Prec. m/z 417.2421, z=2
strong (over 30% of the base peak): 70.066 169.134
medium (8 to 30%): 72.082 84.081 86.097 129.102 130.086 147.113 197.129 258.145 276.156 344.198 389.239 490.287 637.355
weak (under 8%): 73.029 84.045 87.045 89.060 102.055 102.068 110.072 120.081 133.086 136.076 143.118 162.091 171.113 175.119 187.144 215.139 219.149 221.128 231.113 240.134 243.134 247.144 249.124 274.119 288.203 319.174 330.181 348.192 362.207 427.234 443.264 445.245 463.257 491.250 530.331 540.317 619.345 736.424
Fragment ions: 70.066 is immonium P, 169.134 is a2+, 197.129 is b2+, 86.097 is immonium L/I, 637.355 is y5+, 147.113 is y1+, 129.102 is y1-H2O+, 276.156 is y2+, 72.082 is immonium V, 130.086 is y1-NH3+, 344.198 is b3+, 258.145 is y2-H2O+, 389.239 is y3+, 490.287 is y4+, 84.081 is immonium K-NH3, 120.081 is immonium F, 102.055 is immonium E, 215.139 is internal TL, 736.424 is y6+, 348.192 is internal VFT, 445.245 is b4+, 249.124 is internal FT, 427.234 is b4-H2O+, 491.250 is internal FTLE, 243.134 is internal LE, 84.045 is immonium E-H2O, 231.113 is internal FT-H2O, 619.345 is y5-H2O+, 330.181 is internal VFT-H2O, 362.207 is internal FTL, 187.144 is internal TL-CO, 247.144 is internal VF, 221.128 is internal FT-CO, 540.317 is b5-H2O+, 219.149 is internal VF-CO
Proposed peptide: PVFTLEK (99%)
Mods: none; Theoretical neutral mass: 832.4695 Da; Share of listed intensity explained: 92%; Backbone bonds with an ion: 6 of 6; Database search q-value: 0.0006; Organism: Cupriavidus necator; Order not shown by the fragments: none

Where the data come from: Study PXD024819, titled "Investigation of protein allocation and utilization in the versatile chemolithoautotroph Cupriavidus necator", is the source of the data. Sample: Cupriavidus necator H16. Sample conditions: strain: H16 (DSM 428); genome: GCA_000009285.2; material: whole cells; setting: chemostat steady state; medium: minimal medium, ammonium limitation (fructose carbon source); dilution rate: 0.25 per hour. Peptides were produced with trypsin as the protease. Instrument used: Q Exactive HF. Fragmentation used: HCD.